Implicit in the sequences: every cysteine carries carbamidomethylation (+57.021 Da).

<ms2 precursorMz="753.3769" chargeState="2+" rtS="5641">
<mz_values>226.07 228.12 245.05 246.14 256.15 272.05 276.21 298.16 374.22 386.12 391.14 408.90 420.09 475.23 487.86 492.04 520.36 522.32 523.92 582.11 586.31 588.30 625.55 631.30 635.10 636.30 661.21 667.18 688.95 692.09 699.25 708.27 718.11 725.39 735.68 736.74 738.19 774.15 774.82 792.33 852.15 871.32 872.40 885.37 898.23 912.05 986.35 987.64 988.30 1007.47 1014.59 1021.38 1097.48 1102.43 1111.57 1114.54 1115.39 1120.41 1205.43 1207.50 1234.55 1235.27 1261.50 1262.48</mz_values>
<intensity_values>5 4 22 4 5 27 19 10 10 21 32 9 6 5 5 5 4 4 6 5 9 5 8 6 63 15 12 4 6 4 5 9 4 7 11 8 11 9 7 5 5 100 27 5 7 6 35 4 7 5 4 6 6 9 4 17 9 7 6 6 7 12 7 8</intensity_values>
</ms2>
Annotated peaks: {"272.05": "y2 +PR", "386.12": "y3 +N", "586.31": "y5 +SL", "871.32": "y8 +PST", "986.35": "y9 +D", "1114.54": "y10 +Q", "1261.50": "y11 +F", "631.30": "y11 2+", "245.05": "b2 +MI", "635.10": "b5 +FQD", "1007.47": "b9", "1120.41": "b10 +L", "1234.55": "b11 +N", "1097.48": "y10-NH3", "374.22": "b3-H2O", "1102.43": "b10-H2O", "636.30": "b5 iso1", "872.40": "y8 iso1", "1115.39": "y10 iso1"}
Hits:
1) MIFQDPSTSLNPR - very high
PTMs: none
Calculated mass: 1504.7344 Da
Cleavages seen: 8 of 12
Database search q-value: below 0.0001
Source protein: Putrescine export system ATP-binding protein SapF (sapF, P0AAH8)
Residues whose order the peaks leave open: M1-I2, P6-T8, P12-R13

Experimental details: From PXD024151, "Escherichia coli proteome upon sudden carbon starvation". Sample source (organism): Escherichia coli. Sample details: material: cells. The sample was digested using trypsin. Setup: LTQ Orbitrap Elite, CID. Low-resolution MS/MS; allow 0.5 m/z on fragment masses.